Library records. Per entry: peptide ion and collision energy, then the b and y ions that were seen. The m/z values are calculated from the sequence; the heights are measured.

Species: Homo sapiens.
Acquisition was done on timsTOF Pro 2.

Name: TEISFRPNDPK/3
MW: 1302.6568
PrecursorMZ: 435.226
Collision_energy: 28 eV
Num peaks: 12
231.10 51 b(2)
244.17 100 y(2)
344.18 12 b(3)
480.75 65 y(8)^2
537.29 65 y(9)^2
570.29 11 y(5)
601.81 44 y(10)^2
726.39 15 y(6)
831.44 33 b(7)
873.46 47 y(7)
945.48 23 b(8)
960.49 37 y(8)

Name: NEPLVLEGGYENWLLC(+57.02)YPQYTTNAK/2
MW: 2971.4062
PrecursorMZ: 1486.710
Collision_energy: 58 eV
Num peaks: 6
341.15 41 b(3)
553.30 52 b(5)
697.35 21 y(6)
825.41 80 y(7)
922.46 37 y(8)
1085.53 100 y(9)

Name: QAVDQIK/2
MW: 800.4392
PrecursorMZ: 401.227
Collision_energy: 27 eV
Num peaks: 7
260.20 70 y(2)
388.26 48 y(3)
414.20 43 b(4)
503.28 100 y(4)
542.26 64 b(5)
602.35 53 y(5)
673.39 65 y(6)

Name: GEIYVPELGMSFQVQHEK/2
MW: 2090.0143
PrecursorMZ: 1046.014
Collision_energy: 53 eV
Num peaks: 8
300.16 46 b(3)
463.22 100 b(4)
541.27 98 y(4)
562.29 40 b(5)
768.40 60 y(6)
1002.50 21 y(8)
1190.56 27 y(10)
1529.74 18 y(13)

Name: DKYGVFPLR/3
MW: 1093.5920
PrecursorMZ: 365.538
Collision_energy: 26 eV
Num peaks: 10
244.13 20 b(2)
288.20 32 y(2)
385.26 100 y(3)
407.19 32 b(3)
464.21 33 b(4)
532.32 35 y(4)
563.28 38 b(5)
688.41 22 y(6)
710.35 22 b(6)
851.48 10 y(7)

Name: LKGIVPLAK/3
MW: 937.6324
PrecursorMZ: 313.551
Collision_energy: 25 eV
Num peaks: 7
218.15 48 y(2)
242.19 32 b(2)
299.21 100 b(3)
331.23 82 y(3)
412.29 55 b(4)
428.29 62 y(4)
511.36 44 b(5)

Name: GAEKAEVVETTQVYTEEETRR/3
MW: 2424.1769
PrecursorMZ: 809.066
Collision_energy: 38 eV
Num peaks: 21
229.12 5 b(5)^2
258.11 55 b(3)
386.20 32 b(4)
432.27 48 y(3)
457.23 92 b(9)^2
457.24 80 b(5)
558.28 40 b(11)^2
586.28 100 b(6)
685.35 47 b(7)
706.34 64 y(11)^2
756.87 52 y(12)^2
784.42 34 b(8)
821.39 43 y(13)^2
870.92 58 y(14)^2
920.44 85 y(7)
920.46 73 y(15)^2
984.98 90 y(16)^2
1020.50 59 y(17)^2
1083.51 22 y(8)
1084.55 47 y(18)^2
1149.07 45 y(19)^2

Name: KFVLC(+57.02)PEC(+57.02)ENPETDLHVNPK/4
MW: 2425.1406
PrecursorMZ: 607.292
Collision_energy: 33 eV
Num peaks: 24
244.17 60 y(2)
297.67 51 y(5)^2
358.21 39 y(3)
375.24 41 b(3)
437.73 38 b(7)^2
462.25 45 y(8)^2
488.32 33 b(4)
526.77 46 y(9)^2
575.30 72 y(10)^2
594.34 18 y(5)
632.32 100 y(11)^2
648.35 61 b(5)
707.42 47 y(6)
745.41 43 b(6)
776.86 34 y(13)^2
822.45 55 y(7)
874.45 68 b(7)
889.90 44 y(15)^2
923.49 15 y(8)
1034.48 27 b(8)
1052.54 64 y(9)
1149.59 22 y(10)
1163.52 52 b(9)
1681.75 4 y(14)

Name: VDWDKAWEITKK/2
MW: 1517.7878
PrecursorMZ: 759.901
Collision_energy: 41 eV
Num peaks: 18
275.21 99 y(2)
376.26 50 y(3)
401.18 47 b(3)
489.34 41 y(4)
516.21 75 b(4)
618.38 47 y(5)
644.30 86 b(5)
715.34 100 b(6)
804.46 68 y(6)
875.50 38 y(7)
901.42 45 b(7)
1003.59 28 y(8)
1030.46 26 b(8)
1118.62 40 y(9)
1143.55 32 b(9)
1244.59 39 b(10)
1304.70 22 y(10)
1372.69 20 b(11)

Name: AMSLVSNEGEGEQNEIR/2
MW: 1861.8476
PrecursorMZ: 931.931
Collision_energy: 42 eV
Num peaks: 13
403.20 100 b(4)
502.27 67 b(5)
531.29 46 y(4)
659.35 61 y(5)
703.34 98 b(7)
788.39 95 y(6)
832.39 42 b(8)
845.41 52 y(7)
1031.48 61 y(9)
1160.52 41 y(10)
1332.57 72 b(13)
1361.59 98 y(12)
1460.66 55 y(13)

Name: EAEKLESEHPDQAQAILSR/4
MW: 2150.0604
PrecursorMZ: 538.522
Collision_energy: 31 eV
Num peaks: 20
262.15 12 y(2)
330.13 22 b(3)
375.24 31 y(3)
488.32 65 y(4)
527.25 18 b(9)^2
559.36 100 y(5)
571.31 14 b(5)
633.29 16 b(11)^2
687.41 17 y(6)
697.32 18 b(12)^2
700.35 10 b(6)
726.37 26 y(13)^2
732.83 56 b(13)^2
787.38 11 b(7)
796.86 18 b(14)^2
832.38 20 b(15)^2
888.92 8 b(16)^2
916.43 30 b(8)
1053.48 16 b(9)
1265.56 8 b(11)

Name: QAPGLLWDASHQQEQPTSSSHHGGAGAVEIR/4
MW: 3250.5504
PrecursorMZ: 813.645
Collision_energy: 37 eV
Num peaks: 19
288.20 58 y(2)
483.76 100 y(10)^2
552.29 69 y(11)^2
580.35 33 b(6)
682.84 47 y(14)^2
733.36 53 y(15)^2
766.42 44 b(7)
772.43 42 y(8)
781.37 79 b(14)^2
781.89 67 y(16)^2
829.45 34 y(9)
910.44 55 y(18)^2
952.49 58 b(9)
966.51 15 y(10)
974.47 39 y(19)^2
1038.50 44 y(20)^2
1176.58 36 b(11)
1465.71 5 y(15)
1539.23 5 b(30)^2

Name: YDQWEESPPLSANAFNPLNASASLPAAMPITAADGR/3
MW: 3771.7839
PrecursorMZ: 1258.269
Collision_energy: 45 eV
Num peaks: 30
232.14 61 y(2)
407.16 29 b(3)
585.80 74 y(12)^2
590.29 73 y(6)
593.24 50 b(4)
642.34 47 y(13)^2
722.28 45 b(5)
764.89 58 y(16)^2
800.41 69 y(17)^2
800.43 63 y(8)
851.32 15 b(6)
931.47 36 y(9)
938.35 88 b(7)
962.50 100 y(20)^2
1002.50 48 y(10)
1019.52 88 y(21)^2
1093.06 70 y(22)^2
1128.58 57 y(23)^2
1132.46 56 b(9)
1170.59 88 y(12)
1221.12 68 y(25)^2
1245.54 51 b(10)
1264.63 98 y(26)^2
1283.68 26 y(13)
1321.17 80 y(27)^2
1332.57 50 b(11)
1370.71 67 y(14)
1403.61 30 b(12)
1418.23 31 y(29)^2
1588.69 38 b(14)